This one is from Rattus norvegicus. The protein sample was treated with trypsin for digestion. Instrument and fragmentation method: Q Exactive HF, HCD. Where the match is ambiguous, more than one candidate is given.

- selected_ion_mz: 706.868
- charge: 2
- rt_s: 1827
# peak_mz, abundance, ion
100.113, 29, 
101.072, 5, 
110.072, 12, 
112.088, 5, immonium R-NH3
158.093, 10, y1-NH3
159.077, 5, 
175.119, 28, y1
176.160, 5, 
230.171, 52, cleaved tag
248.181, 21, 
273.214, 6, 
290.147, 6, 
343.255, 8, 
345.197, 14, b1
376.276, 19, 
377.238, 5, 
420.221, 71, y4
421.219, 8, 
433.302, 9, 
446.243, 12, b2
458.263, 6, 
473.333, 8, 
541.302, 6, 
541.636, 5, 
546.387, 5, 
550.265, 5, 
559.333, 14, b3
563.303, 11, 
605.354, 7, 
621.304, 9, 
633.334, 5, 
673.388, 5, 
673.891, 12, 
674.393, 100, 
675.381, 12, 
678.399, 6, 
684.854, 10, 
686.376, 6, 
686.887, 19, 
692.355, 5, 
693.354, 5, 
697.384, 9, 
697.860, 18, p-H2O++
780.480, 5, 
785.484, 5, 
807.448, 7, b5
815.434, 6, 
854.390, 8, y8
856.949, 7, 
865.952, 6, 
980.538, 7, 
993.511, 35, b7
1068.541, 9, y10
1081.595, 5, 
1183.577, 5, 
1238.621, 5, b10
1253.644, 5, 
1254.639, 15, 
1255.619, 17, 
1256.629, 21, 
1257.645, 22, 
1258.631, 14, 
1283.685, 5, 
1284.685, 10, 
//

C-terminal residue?
R, that is, arginine.

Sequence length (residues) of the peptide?
Residues: 11.

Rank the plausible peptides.
(+229.16)-DTLFTADSGTR
Conf.: 99%
Other contenders: none found

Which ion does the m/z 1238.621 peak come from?
The ion at m/z 1238.621 is b10, corresponding to the first 10 residues (DTLFTADSGT), charge 1+.

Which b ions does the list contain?
b1, b2, b3, b5, b7 and b10.

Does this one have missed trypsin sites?
None.